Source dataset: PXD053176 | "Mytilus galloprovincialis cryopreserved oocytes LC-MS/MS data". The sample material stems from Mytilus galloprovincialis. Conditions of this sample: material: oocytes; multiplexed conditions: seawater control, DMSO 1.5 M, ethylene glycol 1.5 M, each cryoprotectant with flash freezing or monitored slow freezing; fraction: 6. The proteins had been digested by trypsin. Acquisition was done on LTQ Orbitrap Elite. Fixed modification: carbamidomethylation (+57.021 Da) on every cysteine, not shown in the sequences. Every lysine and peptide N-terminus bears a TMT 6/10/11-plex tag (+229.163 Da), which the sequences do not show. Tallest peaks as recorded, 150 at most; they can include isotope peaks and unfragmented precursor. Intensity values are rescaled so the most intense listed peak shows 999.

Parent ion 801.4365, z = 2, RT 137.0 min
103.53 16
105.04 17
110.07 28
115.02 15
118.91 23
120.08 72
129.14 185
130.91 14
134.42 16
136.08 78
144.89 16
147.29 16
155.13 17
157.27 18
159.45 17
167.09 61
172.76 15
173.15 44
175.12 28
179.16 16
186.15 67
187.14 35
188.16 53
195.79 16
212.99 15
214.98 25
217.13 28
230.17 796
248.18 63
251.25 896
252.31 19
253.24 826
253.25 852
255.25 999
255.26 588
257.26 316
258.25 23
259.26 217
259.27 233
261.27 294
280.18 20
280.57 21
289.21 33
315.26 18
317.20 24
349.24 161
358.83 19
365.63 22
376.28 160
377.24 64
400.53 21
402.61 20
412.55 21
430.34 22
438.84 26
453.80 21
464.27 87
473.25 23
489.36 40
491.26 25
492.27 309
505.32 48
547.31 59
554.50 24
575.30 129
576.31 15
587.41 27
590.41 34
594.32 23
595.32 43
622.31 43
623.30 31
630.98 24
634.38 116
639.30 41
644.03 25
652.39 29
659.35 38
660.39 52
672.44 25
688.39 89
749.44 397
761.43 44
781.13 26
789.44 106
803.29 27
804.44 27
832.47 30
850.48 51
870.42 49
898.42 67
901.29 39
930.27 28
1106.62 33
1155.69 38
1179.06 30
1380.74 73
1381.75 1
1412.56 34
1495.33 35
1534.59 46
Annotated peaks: 376.28 y1, 505.32 y2, 652.39 y3, 749.44 y4, 850.48 y5, 377.24 b1, 492.27 b2, 639.30 b3, 634.38 y3-H2O, 832.47 y5-H2O, 575.30 b3-CH4SO, 688.39 b4-CH4SO, 789.44 b5-CH4SO, 349.24 a1, 464.27 a2, 120.08 imm. F, 230.17 tag ion, 129.14 tag reporter, 576.31 b3-CH4SO iso1
Top candidate: FDM[+15.9949]ITPFEK
Certainty: secure
Theoretical neutral mass: 1600.8577 Da | Precursor error: +0.5 ppm | Intensity explained: 28% | From protein: VWFD domain-containing protein (MGAL_10B075027, A0A8B6DL53) | Location: 161-169 | Measured neutral mass: 1600.858 Da